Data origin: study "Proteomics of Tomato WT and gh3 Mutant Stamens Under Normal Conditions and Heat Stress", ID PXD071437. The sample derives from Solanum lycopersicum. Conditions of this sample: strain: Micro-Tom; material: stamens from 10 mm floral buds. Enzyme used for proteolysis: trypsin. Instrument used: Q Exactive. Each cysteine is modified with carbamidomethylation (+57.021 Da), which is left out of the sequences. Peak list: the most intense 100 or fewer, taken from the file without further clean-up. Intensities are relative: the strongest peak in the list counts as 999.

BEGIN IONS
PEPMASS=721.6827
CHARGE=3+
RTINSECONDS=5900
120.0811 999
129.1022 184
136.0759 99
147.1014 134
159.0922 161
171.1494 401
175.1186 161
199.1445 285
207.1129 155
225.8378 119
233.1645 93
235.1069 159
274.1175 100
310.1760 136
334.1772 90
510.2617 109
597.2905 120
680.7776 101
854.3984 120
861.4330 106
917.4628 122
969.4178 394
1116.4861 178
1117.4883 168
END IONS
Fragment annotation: 310.1760 -> y2, 510.2617 -> y4, 597.2905 -> y5, 854.3984 -> y7, 969.4178 -> y8, 1116.4861 -> y9, 199.1445 -> b2, 129.1022 -> y1-18, 171.1494 -> a2, 207.1129 -> int(SF-28), 235.1069 -> int(SF), 274.1175 -> int(SW), 334.1772 -> int(VSF), 120.0811 -> imm(F), 136.0759 -> imm(Y), 159.0922 -> imm(W), 1117.4883 -> y9+i
Peptide candidates:
1) VVSFVSWELFDEQSAEYK	strong, 90%
PTMs: none | Chemical formula: C101H143N21O32 | Theoretical neutral mass: 2162.0208 Da | Error: +2.5 ppm | Bond coverage: 7 of 17 | Residues the ladder does not order: S3-L9, E12-Q13, A15-E16, Y17-K18